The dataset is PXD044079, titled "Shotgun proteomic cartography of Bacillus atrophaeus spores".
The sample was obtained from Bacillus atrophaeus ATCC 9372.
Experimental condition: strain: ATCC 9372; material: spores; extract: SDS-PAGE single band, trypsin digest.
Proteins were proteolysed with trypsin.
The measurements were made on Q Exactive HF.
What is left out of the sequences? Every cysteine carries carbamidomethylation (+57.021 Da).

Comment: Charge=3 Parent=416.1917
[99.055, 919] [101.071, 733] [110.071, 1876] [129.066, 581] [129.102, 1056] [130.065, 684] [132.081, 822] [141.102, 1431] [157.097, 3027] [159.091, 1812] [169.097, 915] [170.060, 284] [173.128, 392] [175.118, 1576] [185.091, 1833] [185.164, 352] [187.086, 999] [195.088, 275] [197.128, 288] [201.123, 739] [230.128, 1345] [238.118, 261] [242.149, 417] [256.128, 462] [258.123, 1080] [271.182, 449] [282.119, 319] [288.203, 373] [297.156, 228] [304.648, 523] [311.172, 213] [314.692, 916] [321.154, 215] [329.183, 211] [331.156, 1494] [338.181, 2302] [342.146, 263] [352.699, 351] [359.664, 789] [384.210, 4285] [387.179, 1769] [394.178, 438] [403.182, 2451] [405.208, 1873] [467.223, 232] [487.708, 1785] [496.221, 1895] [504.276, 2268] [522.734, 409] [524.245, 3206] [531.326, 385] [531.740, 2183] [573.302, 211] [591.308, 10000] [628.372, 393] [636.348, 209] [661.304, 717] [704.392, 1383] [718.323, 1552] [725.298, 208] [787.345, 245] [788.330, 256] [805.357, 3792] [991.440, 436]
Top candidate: SPAWSGHGEYR
Certainty: 99%
Close rivals: none
Chemical formula: C55H75N17O17
Monoisotopic mass: 1245.5527 Da
Explained intensity: 56%
Backbone bonds with an ion: 10 of 10
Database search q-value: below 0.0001
Source protein: Bifunctional cytochrome P450/NADPH--P450 reductase (BATR1942_01195, A0ABN3Z921)
Measured neutral mass: 1245.553 Da
Residues the ladder does not order: none
Peak assignments: 110.071 is imm. H; 141.102 is int. PA-CO; 157.097 is a2; 159.091 is imm. W; 169.097 is int. PA; 175.118 is y1; 185.091 is b2; 195.088 is int. GH; 230.128 is int. AW-CO; 238.118 is b3-H2O; 256.128 is b3; 258.123 is int. AW; 282.119 is int. SGH; 321.154 is y2-NH3; 331.156 is y5++; 338.181 is y2; 359.664 is y6++; 387.179 is y10+++; 394.178 is y7-H2O++; 403.182 is y7++; 467.223 is y3; 487.708 is y8-NH3++; 496.221 is y8++; 522.734 is y9-H2O++; 524.245 is y4; 531.740 is y9++; 661.304 is y5; 718.323 is y6; 787.345 is y7-H2O; 788.330 is y7-NH3; 805.357 is y7; 991.440 is y8